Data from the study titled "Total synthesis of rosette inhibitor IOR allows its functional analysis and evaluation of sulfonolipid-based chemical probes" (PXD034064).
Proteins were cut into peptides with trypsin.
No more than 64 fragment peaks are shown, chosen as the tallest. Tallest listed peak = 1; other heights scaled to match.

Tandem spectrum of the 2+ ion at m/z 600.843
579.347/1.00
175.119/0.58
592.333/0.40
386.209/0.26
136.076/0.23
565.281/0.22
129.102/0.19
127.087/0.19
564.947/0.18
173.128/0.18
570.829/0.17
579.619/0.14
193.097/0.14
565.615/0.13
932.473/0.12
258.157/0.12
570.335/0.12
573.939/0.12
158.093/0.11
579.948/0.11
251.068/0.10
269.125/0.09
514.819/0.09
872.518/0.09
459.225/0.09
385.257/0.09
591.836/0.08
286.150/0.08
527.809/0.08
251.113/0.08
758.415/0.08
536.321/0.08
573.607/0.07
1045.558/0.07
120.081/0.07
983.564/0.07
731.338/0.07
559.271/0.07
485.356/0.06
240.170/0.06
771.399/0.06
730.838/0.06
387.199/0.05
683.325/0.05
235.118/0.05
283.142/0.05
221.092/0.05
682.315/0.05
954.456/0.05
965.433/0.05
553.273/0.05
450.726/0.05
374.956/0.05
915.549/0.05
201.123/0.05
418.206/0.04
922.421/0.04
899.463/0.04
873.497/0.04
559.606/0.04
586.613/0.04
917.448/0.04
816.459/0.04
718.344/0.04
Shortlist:
- ERVNALTAK[Carbamyl]R [40%]
Assigned peaks: y1-NH3 (158.093), y1 (175.119), a2 (258.157), b2-NH3 (269.125), b2 (286.150), y9-NH3++ (527.809), y9++ (536.321), b5-NH3 (553.273), precursor-H2O++ (591.836), precursor-NH3++ (592.333), y7 (816.459), y8 (915.549)